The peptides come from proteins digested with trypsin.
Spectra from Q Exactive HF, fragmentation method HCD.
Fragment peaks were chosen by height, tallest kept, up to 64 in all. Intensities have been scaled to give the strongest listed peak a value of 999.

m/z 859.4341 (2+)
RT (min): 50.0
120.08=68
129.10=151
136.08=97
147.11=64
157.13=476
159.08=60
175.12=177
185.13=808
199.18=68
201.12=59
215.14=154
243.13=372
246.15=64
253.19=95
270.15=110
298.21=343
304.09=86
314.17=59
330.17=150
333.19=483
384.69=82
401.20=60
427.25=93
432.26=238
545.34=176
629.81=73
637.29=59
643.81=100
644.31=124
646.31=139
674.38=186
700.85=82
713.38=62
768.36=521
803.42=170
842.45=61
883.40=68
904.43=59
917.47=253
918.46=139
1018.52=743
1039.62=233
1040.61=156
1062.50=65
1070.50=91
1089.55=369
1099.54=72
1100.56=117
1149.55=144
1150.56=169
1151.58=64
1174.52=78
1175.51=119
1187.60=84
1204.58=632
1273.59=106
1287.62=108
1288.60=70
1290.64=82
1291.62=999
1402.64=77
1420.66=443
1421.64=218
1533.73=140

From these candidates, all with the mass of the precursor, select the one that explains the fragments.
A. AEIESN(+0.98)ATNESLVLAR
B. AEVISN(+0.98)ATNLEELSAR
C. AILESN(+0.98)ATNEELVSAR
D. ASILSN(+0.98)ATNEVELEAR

Final answer: C, AILESN(+0.98)ATNEELVSAR. Match counts for b and y ions: 3 for A, 3 for B, 18 for C and 3 for D.

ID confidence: 99%
Annotated peaks: y1 at 175.12; y2 at 246.15; y3 at 333.19; y4 at 432.26; y5 at 545.34; y6 at 674.38; y7 at 803.42; y8 at 917.47; y9 at 1018.52; y10 at 1089.55; y11 at 1204.58; y12 at 1291.62; y12^2+ at 646.31; y13 at 1420.66; y14 at 1533.73; b2 at 185.13; b3 at 298.21; b4 at 427.25; y12-H2O at 1273.59; y13-H2O at 1402.64; a2 at 157.13; int SA at 159.08; int LE-CO at 215.14; int LE at 243.13; int LES at 330.17